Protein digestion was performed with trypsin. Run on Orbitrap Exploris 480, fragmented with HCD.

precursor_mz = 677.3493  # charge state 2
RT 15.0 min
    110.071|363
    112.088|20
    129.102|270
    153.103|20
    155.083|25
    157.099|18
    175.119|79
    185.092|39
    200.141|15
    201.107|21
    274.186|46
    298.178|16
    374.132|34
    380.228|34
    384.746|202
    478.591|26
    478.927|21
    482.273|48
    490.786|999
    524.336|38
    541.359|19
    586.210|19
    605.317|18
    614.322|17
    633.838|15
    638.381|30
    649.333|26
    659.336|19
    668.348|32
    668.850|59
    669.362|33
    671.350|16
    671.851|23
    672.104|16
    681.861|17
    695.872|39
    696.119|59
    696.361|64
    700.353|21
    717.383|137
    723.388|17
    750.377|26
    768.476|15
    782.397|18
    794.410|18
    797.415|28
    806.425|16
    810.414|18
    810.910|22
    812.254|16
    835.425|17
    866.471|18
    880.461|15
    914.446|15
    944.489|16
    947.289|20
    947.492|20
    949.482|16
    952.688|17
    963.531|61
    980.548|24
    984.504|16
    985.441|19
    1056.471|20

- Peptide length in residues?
  It has 13 residues.

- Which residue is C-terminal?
  Arginine, R.

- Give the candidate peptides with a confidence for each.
  SGGGDPDLNPRLR
Est. probability: 95%
Alternatives: none in contention

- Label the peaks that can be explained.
  y8++ at 490.786 | y6++ at 384.746 | y1 at 175.119 | y8-NH3 at 963.531 | y8-NH3++ at 482.273 | y4-NH3 at 524.336 | b5 at 374.132 | prec-H2O++ at 668.348 | y5-NH3 at 638.381 | y8 at 980.548 | Imm-R-NH3 at 112.088 | y4 at 541.359 | b7 at 586.210 | y11++ at 605.317 | y7-NH3 at 866.471 | y6 at 768.476 | y12++ at 633.838

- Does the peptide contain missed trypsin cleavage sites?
  Total missed: 1 (after R11).